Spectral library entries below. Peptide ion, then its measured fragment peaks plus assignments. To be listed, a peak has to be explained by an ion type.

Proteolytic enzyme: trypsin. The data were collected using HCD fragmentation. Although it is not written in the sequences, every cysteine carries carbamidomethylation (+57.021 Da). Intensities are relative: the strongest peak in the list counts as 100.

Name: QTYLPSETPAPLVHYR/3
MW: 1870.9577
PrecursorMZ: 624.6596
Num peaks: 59
136.076 100 imm(Y)
141.102 28 internal PA-CO
157.097 22 internal PS-CO
158.092 4 y1-NH3
167.081 25 internal PS-H2O
169.097 16 internal PA
171.112 6 internal TP-CO
175.119 31 y1
183.149 30 internal LP-CO
185.092 43 internal PS
189.086 5 internal SE-CO
199.071 6 internal SE-H2O
199.108 7 internal TP
202.118 10 a2
211.144 24 internal LP
212.103 36 b2-H2O
213.087 13 b2-NH3
217.081 10 internal SE
230.113 24 b2
231.097 3 internal ET
238.123 7 y3++
265.118 6 internal TY
266.148 5 internal PAP
270.145 3 internal TPA
287.658 3 y4++
296.124 25 internal PSE-H2O
300.119 7 internal SET-H2O
301.129 8 internal HY
310.214 6 internal PLV
314.134 21 internal PSE
318.130 8 internal SET
321.156 6 y2-NH3
338.182 13 y2
344.199 3 y5++
350.219 3 internal LVH
375.166 29 b3-H2O
379.234 4 internal PAPL
392.727 27 y6++
393.177 13 b3
415.179 17 internal PSET
447.272 6 internal PLVH
458.215 17 y3-NH3
475.241 25 y3
488.250 22 b4-H2O
506.262 6 b4
557.284 4 y4-NH3
574.309 32 y4
615.360 6 internal PAPLVH
687.394 18 y5
767.421 9 y6-NH3
784.446 80 y6
801.380 7 b7-H2O
855.482 18 y7
902.426 4 b8-H2O
952.536 78 y8
1053.581 10 y9
1182.616 5 y10
1269.664 8 y11
1366.717 4 y12
Probability: 99%

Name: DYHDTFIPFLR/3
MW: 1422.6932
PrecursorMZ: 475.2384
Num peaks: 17
110.071 63 imm(H)
112.087 7 imm(R-NH3)
120.081 100 imm(F)
136.076 30 imm(Y)
158.092 10 y1-NH3
175.119 88 y1
266.666 18 y4++
271.176 9 y2-NH3
288.203 12 y2
416.155 13 b3
435.272 16 y3
515.296 7 y4-NH3
531.182 14 b4
532.323 46 y4
614.215 15 b5-H2O
632.226 7 b5
779.288 5 b6
Probability: 99%

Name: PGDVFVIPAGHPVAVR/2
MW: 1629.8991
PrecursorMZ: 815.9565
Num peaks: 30
120.081 20 imm(F)
127.087 10 a2
155.081 14 b2
158.092 7 y1-NH3
175.119 16 y1
226.119 4 internal PAG
257.160 3 y2-NH3
266.124 4 internal AGH
268.165 13 internal PVA
270.108 100 b3
272.125 4 internal GDV
328.197 4 y3-NH3
341.182 33 a4
363.177 19 internal PAGH
367.233 5 internal PVAV
369.176 20 b4
391.207 2 internal GHPV
460.232 4 internal PAGHP
488.249 12 a5
498.235 3 b5-H2O
516.246 9 b5
524.320 5 y5-NH3
541.345 9 y5
559.301 3 internal PAGHPV
678.404 2 y6
735.429 2 y7
903.514 25 y9
1016.605 6 y10
1115.674 4 y11
1262.738 3 y12
Probability: 99%